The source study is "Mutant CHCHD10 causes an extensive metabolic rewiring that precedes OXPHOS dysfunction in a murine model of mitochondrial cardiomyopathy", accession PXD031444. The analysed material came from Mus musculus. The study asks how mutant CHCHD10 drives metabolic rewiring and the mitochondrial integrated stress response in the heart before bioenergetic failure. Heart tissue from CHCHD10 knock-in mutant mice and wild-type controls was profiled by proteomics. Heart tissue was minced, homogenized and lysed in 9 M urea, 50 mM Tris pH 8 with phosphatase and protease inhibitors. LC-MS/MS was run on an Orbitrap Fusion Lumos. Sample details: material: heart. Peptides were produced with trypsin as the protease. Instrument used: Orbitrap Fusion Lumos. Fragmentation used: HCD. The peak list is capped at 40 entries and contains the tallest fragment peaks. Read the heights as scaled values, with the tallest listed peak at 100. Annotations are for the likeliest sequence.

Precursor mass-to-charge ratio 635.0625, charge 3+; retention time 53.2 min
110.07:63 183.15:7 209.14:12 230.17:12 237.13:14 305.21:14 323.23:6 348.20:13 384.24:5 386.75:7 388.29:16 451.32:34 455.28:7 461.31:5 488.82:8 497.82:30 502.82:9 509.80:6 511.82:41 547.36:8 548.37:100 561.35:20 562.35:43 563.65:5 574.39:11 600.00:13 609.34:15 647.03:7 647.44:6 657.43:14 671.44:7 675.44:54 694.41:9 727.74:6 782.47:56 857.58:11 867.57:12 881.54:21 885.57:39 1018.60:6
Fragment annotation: y1 = 451.32, y2 = 548.37, y4 = 782.47, y5 = 881.54, y6 = 1018.60, y6²⁺ = 509.80, b2 = 562.35, b3 = 675.44, b4²⁺ = 386.75, b5 = 885.57, b6²⁺ = 511.82, b7²⁺ = 561.35, b3-H2O = 657.43, b5-H2O = 867.57, b6-H2O²⁺ = 502.82, a3 = 647.44, a5 = 857.58, int. HV-CO = 209.14, int. HV = 237.13, int. PLH = 348.20, imm(H) = 110.07, intact tag = 305.21
Rank 1: EK[TMTpro]IPLHVFSPK[TMTpro]
Confidence: 0.99
Molecular formula: C78[13C]14H149N17[15N]4O21; Calculated monoisotopic mass: 1902.1588 Da; Precursor mass error: +3.6 ppm; Matched intensity: 77%; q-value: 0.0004; Precursor neutral mass: 1902.166 Da; Order not fixed by the main ion series: E1-K2, F8-S9